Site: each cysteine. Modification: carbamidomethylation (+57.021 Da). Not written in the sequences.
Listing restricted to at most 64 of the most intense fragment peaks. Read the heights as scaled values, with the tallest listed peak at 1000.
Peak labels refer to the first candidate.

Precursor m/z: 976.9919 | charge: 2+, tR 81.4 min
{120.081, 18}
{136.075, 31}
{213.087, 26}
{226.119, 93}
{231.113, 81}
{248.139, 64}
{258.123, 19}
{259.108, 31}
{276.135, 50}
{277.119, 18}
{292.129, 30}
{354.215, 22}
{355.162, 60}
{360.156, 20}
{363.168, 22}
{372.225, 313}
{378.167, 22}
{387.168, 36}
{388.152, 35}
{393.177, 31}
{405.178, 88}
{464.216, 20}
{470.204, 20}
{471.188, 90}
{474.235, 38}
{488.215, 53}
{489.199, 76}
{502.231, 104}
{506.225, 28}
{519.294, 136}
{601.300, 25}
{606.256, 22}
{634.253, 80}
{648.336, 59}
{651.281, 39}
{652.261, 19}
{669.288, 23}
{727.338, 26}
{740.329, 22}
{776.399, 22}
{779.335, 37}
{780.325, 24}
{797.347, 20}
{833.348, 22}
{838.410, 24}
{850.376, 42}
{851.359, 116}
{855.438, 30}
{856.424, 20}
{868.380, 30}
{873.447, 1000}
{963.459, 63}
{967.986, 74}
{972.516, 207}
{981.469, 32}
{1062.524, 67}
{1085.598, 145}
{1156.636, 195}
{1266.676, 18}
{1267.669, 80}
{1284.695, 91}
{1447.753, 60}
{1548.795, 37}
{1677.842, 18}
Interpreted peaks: 372.23 -> y3 +PQK | 519.29 -> y4 +F | 648.34 -> y5 +E | 776.40 -> y6 +Q | 873.45 -> y7 +P | 972.52 -> y8 +V | 1085.60 -> y9 +L | 1156.64 -> y10 +A | 1284.70 -> y11 +Q | 1447.75 -> y12 +Y | 1548.80 -> y13 +T | 1677.84 -> y14 +E | 276.14 -> b2 +QF | 405.18 -> b3 +E | 506.23 -> b4 +T | 669.29 -> b5 +Y | 797.35 -> b6 +Q | 868.38 -> b7 +A | 981.47 -> b8 +L | 354.22 -> y3-H2O | 855.44 -> y7-H2O | 856.42 -> y7-NH3 | 1266.68 -> y11-H2O | 1267.67 -> y11-NH3 | 258.12 -> b2-H2O | 259.11 -> b2-NH3 | 387.17 -> b3-H2O | 388.15 -> b3-NH3 | 488.22 -> b4-H2O | 489.20 -> b4-NH3 | 651.28 -> b5-H2O | 652.26 -> b5-NH3 | 779.34 -> b6-H2O | 780.33 -> b6-NH3 | 850.38 -> b7-H2O | 851.36 -> b7-NH3 | 963.46 -> b8-H2O | 1062.52 -> b9-H2O | 248.14 -> a2 | 967.99 -> p-H2O++ | 226.12 -> int. PQ | 277.12 -> int. FE | 292.13 -> int. YQ | 355.16 -> int. PQE | 360.16 -> int. FET-H2O | 363.17 -> int. YQA | 378.17 -> int. FET | 393.18 -> int. TYQ | 464.22 -> int. TYQA | 502.23 -> int. PQEF | 727.34 -> int. PQEFPQ | 120.08 -> immonium F | 136.08 -> immonium Y
Best hit: QFETYQALVPQEFPQK [near certain, 99%]
Mods: none; Chemical formula: C91H133N21O27; Precursor error: +0.6 ppm; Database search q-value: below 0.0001; Source protein: Chloroplast lumen common family protein (KIW84_052083, A0A9D4WP59); Residues: 303-318; Taxon: Pisum sativum

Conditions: Taxon: Lathyrus oleraceus. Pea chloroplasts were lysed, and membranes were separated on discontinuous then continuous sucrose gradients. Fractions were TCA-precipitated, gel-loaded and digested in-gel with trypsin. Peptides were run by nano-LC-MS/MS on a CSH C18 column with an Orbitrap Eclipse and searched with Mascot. The protease here was trypsin. What were the spectra measured on? Orbitrap Eclipse.